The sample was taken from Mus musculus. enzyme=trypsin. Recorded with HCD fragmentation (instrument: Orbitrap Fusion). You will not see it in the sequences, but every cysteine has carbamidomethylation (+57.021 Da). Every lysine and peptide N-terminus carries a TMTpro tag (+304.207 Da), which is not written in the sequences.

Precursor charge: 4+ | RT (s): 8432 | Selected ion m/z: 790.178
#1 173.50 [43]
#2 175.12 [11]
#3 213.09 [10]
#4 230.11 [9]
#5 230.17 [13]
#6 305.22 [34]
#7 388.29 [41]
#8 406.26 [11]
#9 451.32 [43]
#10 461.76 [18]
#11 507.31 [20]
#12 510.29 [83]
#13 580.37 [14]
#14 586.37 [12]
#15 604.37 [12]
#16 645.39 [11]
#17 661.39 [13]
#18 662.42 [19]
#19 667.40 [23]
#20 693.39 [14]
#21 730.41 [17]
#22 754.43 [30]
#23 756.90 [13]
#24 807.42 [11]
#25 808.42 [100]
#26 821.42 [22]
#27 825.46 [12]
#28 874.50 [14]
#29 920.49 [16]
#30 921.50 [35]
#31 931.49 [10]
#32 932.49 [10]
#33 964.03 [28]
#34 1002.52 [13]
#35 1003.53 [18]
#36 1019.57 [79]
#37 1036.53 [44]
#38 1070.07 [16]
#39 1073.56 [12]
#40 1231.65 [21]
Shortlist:
  TTWDIDTQTQKPDPPASSEK [confident, 99%]
Modifications: only the fixed ones
Chemical formula: C120[13C]21H224N28[15N]6O46
Calculated monoisotopic mass: 3156.6761 Da
Intensity explained: 69%
Bonds covered: 14 of 19
Organism: Mus musculus
Precursor neutral mass: 3156.683 Da
Stretches of unproven order: T7-K11, P12-D13
Explained peaks:
PD internal: 213.09
TQ internal: 230.11
whole tag: 305.22
b1+: 406.26
y1+: 451.32
y6++: 461.76
b2+: 507.31
y7++: 510.29
y2+: 580.37
KPD internal: 645.39
TQK internal: 662.42
y3+: 667.40
b3+: 693.39
y4+: 754.43
b4+: 808.42
y5+: 825.46
b5+: 921.50
b11++: 964.03
y7+: 1019.57
b6+: 1036.53
b13++: 1070.07
y9+: 1231.65